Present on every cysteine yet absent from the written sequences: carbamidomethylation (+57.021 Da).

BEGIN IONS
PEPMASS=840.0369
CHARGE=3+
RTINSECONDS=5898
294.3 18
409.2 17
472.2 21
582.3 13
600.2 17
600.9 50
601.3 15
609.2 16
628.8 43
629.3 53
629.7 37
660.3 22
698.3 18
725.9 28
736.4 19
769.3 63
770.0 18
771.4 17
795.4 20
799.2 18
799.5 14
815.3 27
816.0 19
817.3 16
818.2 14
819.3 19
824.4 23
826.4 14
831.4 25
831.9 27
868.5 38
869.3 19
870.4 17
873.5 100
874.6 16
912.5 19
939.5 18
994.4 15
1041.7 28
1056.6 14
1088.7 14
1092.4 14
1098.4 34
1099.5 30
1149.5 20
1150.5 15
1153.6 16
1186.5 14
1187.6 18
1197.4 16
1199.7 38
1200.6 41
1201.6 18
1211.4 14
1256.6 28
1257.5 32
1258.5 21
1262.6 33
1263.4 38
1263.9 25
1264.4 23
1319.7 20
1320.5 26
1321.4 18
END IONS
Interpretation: MLEGHYVM[Oxidation]DGIGPYAVCAEDFK
Certainty: 80%
Other possibilities: M[Oxidation]LEGHYVMDGIGPYAVCAEDFK (confidence 15%)
From protein: Altered inheritance of mitochondria protein 24, mitochondrial (AB1Y20_002566, A0AB34J9F1); Location: 48-69; Species: Prymnesium parvum
Assignments under the best match: y2 (294.3); y3 (409.2); y10++ (600.2); y5 (609.2); y11++ (628.8); b12++ (660.3); y6 (769.3); y14++ (771.4); y7 (868.5); y7 M+1 (869.3); y8 (939.5); b9 (1092.4); b10 (1149.5); b10 M+1 (1150.5); b21++ (1186.5); y10 (1199.7); y11 (1256.6); b11 (1262.6); b12 (1319.7)

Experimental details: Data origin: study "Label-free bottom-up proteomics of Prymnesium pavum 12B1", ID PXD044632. The analysed material came from Prymnesium parvum. Experimental condition: strain: 12B1; material: lyophilized cell pellet; extract: tryptic peptides (urea/SDS lysate). The digesting enzyme was trypsin. The instrument in this experiment was Orbitrap Fusion; ions were fragmented by CID. The fragment scans are low resolution (about ±0.5 m/z).